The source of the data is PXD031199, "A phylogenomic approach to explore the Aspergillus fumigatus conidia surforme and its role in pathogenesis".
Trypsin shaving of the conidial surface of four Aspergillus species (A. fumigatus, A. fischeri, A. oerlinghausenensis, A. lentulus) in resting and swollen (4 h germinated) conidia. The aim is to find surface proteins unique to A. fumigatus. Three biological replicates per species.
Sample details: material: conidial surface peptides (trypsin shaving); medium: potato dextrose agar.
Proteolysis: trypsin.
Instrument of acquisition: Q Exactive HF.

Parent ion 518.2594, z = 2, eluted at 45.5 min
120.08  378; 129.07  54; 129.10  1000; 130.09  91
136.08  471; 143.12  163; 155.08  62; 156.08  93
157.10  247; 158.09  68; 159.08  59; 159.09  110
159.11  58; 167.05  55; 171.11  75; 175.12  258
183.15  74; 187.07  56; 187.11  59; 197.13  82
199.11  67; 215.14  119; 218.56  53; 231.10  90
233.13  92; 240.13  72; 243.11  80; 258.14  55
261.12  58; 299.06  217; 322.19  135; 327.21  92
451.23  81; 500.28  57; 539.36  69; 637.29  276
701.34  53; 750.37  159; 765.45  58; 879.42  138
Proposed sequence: GVELGEEFR, probability 99%
Chemical formula: C45H70N12O16
Monoisotopic mass: 1034.5033 Da
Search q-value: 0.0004
Measured neutral mass: 1034.504 Da
Annotated peaks: 120.08 (imm(F)); 129.10 (a2); 143.12 (LG-CO internal); 157.10 (b2); 158.09 (y1-NH3); 159.08 (GE-CO internal); 171.11 (LG internal); 175.12 (y1); 187.07 (GE internal); 258.14 (a3); 322.19 (y2); 451.23 (y3); 637.29 (y5); 750.37 (y6); 879.42 (y7)